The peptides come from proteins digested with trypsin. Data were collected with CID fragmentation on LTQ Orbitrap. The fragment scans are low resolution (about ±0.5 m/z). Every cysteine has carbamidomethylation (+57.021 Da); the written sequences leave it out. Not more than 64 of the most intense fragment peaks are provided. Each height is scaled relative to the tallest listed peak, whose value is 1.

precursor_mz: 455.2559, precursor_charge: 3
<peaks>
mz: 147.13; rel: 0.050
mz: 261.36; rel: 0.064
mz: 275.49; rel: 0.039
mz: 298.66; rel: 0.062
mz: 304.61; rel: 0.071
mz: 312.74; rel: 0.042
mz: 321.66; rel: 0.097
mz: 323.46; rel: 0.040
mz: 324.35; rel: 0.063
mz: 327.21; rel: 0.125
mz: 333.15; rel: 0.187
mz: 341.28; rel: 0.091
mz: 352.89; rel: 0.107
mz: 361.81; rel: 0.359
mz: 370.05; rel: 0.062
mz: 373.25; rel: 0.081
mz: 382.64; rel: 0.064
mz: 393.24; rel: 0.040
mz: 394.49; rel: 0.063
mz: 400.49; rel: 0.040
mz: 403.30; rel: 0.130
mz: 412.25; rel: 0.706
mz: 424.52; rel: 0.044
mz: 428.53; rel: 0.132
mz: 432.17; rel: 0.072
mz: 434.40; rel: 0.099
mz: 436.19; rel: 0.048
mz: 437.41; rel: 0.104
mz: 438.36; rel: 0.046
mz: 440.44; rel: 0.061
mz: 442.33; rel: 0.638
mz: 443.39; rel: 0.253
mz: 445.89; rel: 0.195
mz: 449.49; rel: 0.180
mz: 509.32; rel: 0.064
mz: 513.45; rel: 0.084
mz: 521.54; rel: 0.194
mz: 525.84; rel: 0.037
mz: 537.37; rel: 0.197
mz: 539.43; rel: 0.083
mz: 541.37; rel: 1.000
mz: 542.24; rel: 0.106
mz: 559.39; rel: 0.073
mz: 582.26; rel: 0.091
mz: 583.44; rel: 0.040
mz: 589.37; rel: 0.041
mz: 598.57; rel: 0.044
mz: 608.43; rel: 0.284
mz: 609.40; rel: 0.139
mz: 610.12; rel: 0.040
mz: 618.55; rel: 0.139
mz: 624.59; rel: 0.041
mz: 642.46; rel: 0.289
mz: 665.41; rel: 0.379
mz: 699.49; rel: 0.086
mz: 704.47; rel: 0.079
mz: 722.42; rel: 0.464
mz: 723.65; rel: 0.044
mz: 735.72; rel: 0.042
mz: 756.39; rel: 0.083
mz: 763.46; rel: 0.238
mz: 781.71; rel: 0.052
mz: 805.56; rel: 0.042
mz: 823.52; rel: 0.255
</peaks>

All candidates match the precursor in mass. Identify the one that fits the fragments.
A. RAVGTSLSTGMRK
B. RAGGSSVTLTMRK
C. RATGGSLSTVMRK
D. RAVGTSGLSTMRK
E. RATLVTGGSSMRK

RATLVTGGSSMRK, choice E.

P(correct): 0.99
Identified fragments: 147.13 y1, 261.36 y4++, 321.66 b6++, 333.15 y6++, 341.28 b7-H2O++, 352.89 y7-H2O++, 361.81 y7++, 403.30 y8-H2O++ or y12+++, 412.25 y8++, 434.40 y3, 442.33 b4, 443.39 b4 iso1, 449.49 precursor-H2O+++, 513.45 a5, 541.37 b5, 542.24 b5 iso1, 608.43 y5, 642.46 b6, 665.41 y6, 699.49 b7, 722.42 y7, 756.39 b8, 823.52 y8